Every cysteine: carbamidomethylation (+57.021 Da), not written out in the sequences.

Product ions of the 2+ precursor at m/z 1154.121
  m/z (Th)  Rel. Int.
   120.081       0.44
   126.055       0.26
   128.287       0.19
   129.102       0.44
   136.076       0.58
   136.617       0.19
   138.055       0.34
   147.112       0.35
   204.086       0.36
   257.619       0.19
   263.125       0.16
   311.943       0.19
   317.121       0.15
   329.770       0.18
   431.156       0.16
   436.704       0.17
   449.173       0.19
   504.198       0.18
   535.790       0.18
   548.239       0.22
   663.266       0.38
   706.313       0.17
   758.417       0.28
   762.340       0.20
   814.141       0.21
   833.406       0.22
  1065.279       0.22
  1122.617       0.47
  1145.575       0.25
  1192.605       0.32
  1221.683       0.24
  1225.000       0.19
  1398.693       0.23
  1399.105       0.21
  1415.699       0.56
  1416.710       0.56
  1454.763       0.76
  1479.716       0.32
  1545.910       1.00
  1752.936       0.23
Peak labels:
  147.11 y1
  1122.62 y10
  1221.68 y11
  1545.91 y14
  449.17 b4
  548.24 b5
  663.27 b6
  762.34 b7
  129.10 y1-H2O
  431.16 b4-H2O
  136.08 Imm-Y
Suggested sequence: DTTMVDVPVKVPYSILMSLAK (0.90)
Mods: none
Formula: C104H175N23O31S2
Monoisotopic mass: 2306.2266 Da
Explained intensity: 35%
Cleavages seen: 7 of 20

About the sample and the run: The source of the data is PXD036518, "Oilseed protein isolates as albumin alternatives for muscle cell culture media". Conditions of this sample: organism: Glycine max; material: soybean protein isolate; extract: alkaline extraction, acid precipitation, soluble at pH 7.2, ultrafiltration 3 kDa. Digest: trypsin. For these measurements the instrument was Orbitrap Exploris 480 and fragmentation was done by HCD.